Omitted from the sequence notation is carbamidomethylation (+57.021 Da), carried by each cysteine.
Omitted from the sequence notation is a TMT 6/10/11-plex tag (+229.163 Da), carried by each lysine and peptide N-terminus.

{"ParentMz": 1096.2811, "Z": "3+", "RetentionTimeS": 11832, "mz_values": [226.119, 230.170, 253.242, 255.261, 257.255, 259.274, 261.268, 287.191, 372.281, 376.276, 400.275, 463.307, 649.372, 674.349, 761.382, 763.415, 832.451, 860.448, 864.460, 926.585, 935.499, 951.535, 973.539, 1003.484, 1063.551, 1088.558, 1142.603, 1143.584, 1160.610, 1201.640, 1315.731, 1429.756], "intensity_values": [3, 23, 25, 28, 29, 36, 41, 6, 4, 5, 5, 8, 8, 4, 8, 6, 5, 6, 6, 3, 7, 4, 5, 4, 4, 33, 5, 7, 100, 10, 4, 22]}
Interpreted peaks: y1 +K (376.28), y2 +S (463.31), y4 +GE (649.37), y5 +N (763.42), y6 +T (864.46), y7 +A (935.50), y8 +Q (1063.55), y9 +P (1160.61), b1 +G (287.19), b2 +I (400.28), b4 +CN (674.35), b5 +S (761.38), b6 +V (860.45), b7 +L (973.54), b8 +D (1088.56), b9 +I (1201.64), b11 +LD (1429.76), y9-H2O (1142.60), y9-NH3 (1143.58), a2 (372.28), a6 (832.45), internal PQ (226.12), cleaved tag (230.17)
Call: GICNSVLDILDKNLIPQATNGESK - secure
Mods: only the fixed ones | Elemental formula: C134[13C]12H247N34[15N]3O45S | Calculated monoisotopic mass: 3285.8211 Da | Precursor mass error: +0.1 ppm | Matched intensity: 62% | Bond coverage: 17 of 23 | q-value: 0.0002 | Protein match: 14-3-3 protein epsilon (MGAL_10B038779, A0A8B6GKK5) | Position in protein: 249-272 | Taxon: Mytilus galloprovincialis | Measured neutral mass: 3285.821 Da | Residues whose order the peaks leave open: C3-N4, L10-D11, K12-I15, G21-E22

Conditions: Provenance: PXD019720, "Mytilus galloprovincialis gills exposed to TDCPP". The sample was prepared from Mytilus galloprovincialis. Recorded for this sample: run type: fraction series; material: gills; mixed conditions: control, solvent control (acetone) and TDCPP 10 µg/L at 7 and 28 days; extract: high pH reversed-phase peptide fraction; fraction: fraction 7. Proteins were digested with trypsin. Instrument = LTQ Orbitrap Elite.